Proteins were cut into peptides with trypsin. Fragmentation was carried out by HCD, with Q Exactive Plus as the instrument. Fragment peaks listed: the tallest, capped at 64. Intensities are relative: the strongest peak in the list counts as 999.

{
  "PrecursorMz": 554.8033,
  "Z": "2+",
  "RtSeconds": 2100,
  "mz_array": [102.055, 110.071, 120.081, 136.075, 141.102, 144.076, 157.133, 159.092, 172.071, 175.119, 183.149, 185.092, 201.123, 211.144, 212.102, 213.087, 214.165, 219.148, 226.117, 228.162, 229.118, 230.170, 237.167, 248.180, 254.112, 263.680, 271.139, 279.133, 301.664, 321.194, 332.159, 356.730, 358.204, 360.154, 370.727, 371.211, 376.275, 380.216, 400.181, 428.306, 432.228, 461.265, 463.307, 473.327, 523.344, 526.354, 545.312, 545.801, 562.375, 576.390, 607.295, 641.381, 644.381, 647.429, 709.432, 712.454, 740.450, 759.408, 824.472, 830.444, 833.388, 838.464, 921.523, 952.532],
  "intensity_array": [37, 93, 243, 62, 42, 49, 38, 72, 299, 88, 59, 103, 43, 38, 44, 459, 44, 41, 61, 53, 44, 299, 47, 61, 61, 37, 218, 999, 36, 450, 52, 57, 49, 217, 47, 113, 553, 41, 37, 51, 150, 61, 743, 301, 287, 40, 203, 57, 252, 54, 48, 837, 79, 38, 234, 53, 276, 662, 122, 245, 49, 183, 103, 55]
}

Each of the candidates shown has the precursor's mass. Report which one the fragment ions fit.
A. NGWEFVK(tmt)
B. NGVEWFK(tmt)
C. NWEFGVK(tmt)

Candidate B, NGVEWFK(tmt). Counting the matched b and y ions gives 2 for A, 6 for B and 1 for C.

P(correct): 98%
Peak identities: y1+ at 376.275 | y2+ at 523.344 | y4+ at 838.464 | b2+ at 172.071 | b3+ at 271.139 | b4+ at 400.181 | b3-NH3+ at 254.112 | a2+ at 144.076 | parent-H2O++ at 545.801 | immonium E at 102.055 | immonium F at 120.081 | immonium W at 159.092 | whole tag at 230.170